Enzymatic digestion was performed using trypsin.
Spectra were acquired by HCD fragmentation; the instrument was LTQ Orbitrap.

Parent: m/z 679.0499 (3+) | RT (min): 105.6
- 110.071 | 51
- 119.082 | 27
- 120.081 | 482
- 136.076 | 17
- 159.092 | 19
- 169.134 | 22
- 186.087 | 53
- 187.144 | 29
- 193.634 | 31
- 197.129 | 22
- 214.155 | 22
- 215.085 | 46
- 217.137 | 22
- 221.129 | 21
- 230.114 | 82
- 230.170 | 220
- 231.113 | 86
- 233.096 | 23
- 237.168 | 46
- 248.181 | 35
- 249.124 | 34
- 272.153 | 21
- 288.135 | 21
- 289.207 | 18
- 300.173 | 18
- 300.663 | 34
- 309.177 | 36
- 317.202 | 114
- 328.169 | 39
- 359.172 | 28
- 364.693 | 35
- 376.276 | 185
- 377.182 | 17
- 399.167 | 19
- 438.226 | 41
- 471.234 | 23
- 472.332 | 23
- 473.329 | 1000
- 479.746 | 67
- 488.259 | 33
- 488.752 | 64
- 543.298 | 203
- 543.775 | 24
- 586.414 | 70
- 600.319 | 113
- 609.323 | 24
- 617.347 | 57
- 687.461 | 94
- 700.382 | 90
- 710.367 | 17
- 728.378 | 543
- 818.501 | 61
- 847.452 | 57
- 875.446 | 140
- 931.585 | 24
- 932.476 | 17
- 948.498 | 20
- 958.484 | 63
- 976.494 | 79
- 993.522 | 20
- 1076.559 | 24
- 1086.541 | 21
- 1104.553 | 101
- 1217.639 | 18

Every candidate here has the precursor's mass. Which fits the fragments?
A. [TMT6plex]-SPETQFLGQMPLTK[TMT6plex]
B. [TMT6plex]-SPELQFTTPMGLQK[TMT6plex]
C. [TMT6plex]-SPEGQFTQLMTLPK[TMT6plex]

Answer C: [TMT6plex]-SPEGQFTQLMTLPK[TMT6plex].

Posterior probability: 0.99
Marked peaks: 120.08 imm. F | 186.09 internal GQ | 215.09 internal MT-H2O | 221.13 internal FT-CO | 230.11 internal TQ | 230.17 intact tag | 231.11 internal FT-H2O | 233.10 internal MT | 237.17 y2^2+ | 249.12 internal FT | 289.21 a1 | 317.20 b1 | 359.17 internal QFT-H2O | 376.28 y1 | 377.18 internal QFT | 473.33 y2 | 543.30 b3 | 586.41 y3 | 600.32 b4 | 687.46 y4 | 700.38 a5 | 710.37 b5-H2O | 728.38 b5 | 818.50 y5 | 847.45 a6 | 875.45 b6 | 931.59 y6 | 948.50 a7 | 958.48 b7-H2O | 976.49 b7 | 1076.56 a8 | 1086.54 b8-H2O | 1104.55 b8 | 1217.64 b9